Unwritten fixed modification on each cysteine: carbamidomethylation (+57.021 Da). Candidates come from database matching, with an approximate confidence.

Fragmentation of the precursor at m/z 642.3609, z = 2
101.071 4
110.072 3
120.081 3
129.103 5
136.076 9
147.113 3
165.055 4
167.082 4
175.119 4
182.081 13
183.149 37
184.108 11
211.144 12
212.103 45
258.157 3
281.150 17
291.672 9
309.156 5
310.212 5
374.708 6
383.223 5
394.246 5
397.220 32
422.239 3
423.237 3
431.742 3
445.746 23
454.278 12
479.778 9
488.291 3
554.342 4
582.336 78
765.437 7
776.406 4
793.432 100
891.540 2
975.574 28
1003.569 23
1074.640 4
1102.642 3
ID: RTPVQPNPIVY, firm
Molecular formula: C59H94N16O16; Mass error: +3.0 ppm; Share of listed intensity explained: 89%; Bonds covered: 7 of 10; Protein's organism: Homo sapiens; Termini: one end was not made by the enzyme; Order taken from the database: R1-T2, P3-V4, P6-N7
Matched peaks: 101.071: imm. Q, 136.076: imm. Y, 182.081: y1, 183.149: PI-CO internal, 184.108: PN-CO internal, 211.144: PI internal, 212.103: PN internal, 258.157: b2, 281.150: y2, 291.672: b5^2, 309.156: PNP internal, 310.212: PIV internal, 397.220: b7^2, 422.239: PVQP internal, 445.746: b8^2, 454.278: b4, 554.342: a5, 582.336: b5, 765.437: a7, 776.406: b7-NH3, 793.432: b7, 975.574: a9, 1003.569: b9, 1074.640: a10, 1102.642: b10

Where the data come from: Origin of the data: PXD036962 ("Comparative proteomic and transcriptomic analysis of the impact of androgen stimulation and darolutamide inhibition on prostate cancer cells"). Sample organism: Homo sapiens. Sample conditions: strain: VCaP; material: prostate cancer cell line. Digestion: trypsin. Run on Q Exactive Plus, fragmented with HCD.